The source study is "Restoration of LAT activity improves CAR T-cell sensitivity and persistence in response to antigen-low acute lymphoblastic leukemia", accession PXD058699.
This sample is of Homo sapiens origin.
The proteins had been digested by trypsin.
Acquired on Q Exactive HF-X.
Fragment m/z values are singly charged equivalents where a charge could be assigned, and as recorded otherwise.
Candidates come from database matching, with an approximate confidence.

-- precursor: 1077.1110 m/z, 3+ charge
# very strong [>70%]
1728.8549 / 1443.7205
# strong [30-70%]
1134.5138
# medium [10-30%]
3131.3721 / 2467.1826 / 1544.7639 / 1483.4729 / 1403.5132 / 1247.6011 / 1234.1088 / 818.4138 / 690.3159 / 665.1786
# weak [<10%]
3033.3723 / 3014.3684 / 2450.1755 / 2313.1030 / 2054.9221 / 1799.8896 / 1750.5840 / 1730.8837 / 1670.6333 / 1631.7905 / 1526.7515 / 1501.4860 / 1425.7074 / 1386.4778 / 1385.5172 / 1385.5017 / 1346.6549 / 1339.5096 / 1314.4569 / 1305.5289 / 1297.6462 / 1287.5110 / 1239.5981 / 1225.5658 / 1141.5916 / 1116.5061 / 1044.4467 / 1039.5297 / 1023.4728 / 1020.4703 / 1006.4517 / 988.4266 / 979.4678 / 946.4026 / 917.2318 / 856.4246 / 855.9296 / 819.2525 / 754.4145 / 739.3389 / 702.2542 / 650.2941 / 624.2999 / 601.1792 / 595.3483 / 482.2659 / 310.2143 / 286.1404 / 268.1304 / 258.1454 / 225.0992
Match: SHM(+15.99)S(+79.97)GS(+79.97)PGPGGSNTAPSTPVIGGSDKPGMEEK, probability 0.85; else S(+79.97)HM(+15.99)SGS(+79.97)PGPGGSNTAPSTPVIGGSDKPGMEEK, probability 0.05
Positional isomers that this scan does not fully resolve.
Chemical formula: C125H203N37O55P2S2
Calculated monoisotopic mass: 3228.3142 Da
Backbone bonds with an ion: 14 of 31
Peak identities (best match):
- y14, 1443.72
- y17, 1728.85
- y11, 1134.51
- y26, 2467.18
- b6-98, 665.18
- y12, 1247.60
- y6, 690.32
- y7, 818.41
- b15-18, 1483.47
- b15-98, 1403.51
- y15, 1544.76
- y26(2+), 1234.11
- internal-PST-18, 268.13
- y12(2+), 624.30
- b15, 1501.49
- y24, 2313.10
- y15-18, 1526.75
- b2, 225.10
- y18, 1799.89
- precursor-98(3+), 1044.45
- y26-17, 2450.18
- y16, 1631.79
- y9, 1020.47
- y13, 1346.65
- b8-98, 819.25
- internal-PST, 286.14
- internal-PVI, 310.21
- y2-18, 258.15
- y17-17(2+), 856.42
- y11-18, 1116.51
- internal-PSTPV, 482.27
- b8, 917.23
- b15-98(2+), 702.25
- y17-18(2+), 855.93
- y14-18, 1425.71
- internal-PSTPVI, 595.35